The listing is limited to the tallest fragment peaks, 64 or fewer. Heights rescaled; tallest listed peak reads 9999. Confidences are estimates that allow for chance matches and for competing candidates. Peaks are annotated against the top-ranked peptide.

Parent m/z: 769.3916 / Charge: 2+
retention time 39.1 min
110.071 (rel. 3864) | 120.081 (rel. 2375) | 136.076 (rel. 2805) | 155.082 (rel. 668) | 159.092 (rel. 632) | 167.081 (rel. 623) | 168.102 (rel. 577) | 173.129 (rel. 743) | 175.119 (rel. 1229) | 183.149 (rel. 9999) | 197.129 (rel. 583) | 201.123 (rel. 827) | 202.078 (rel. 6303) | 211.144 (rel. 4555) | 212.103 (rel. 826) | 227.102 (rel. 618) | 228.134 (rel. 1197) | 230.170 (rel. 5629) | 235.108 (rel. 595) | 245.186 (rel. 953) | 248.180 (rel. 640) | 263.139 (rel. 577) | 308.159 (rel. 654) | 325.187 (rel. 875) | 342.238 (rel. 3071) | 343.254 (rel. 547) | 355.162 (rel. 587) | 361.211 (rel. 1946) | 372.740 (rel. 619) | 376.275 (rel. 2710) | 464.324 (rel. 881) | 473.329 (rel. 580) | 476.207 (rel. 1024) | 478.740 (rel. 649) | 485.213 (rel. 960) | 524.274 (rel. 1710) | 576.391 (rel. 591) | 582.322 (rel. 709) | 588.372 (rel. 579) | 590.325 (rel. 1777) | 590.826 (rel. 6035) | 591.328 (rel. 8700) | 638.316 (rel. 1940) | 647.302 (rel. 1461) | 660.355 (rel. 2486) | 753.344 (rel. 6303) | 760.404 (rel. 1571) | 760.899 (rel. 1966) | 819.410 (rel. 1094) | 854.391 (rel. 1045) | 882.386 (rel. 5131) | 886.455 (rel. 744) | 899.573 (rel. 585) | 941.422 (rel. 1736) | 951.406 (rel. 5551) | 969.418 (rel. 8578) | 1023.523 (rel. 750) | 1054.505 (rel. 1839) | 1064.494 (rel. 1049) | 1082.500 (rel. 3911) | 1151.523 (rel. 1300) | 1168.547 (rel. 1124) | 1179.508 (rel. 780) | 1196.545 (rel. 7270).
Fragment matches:
- y2 +IL, 245.19
- y3 +P, 342.24
- b1 +[+229.1629]-M, 361.21
- b2 +Y, 524.27
- b3 +N, 638.32
- b4 +D, 753.34
- b5 +E, 882.39
- b6 +S, 969.42
- b7 +L, 1082.50
- b8 +N, 1196.55
- b6-H2O, 951.41
- b7-H2O, 1064.49
- b8-NH3, 1179.51
- a5, 854.39
- a6, 941.42
- a7, 1054.51
- a8, 1168.55
- internal LNP, 325.19
- Y immonium, 136.08
- whole tag, 230.17
Possible peptides:
1) [+229.1629]-MYNDESLNPIL [99%]
Chemical formula: C65[13C]4H109N14[15N]O22S
Precursor error: -0.7 ppm
Explained intensity: 45%
Neutral mass: 1536.769 Da
Peptide ends: one end was not made by the enzyme

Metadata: The biological source of the sample is Chryseobacterium sp. P567. Recorded for this sample: strain: WX1; material: cells; time: 24 h; medium: doxycycline degradation medium. The protease used was trypsin. Fragmentation: HCD; instrument: Orbitrap Exploris 480.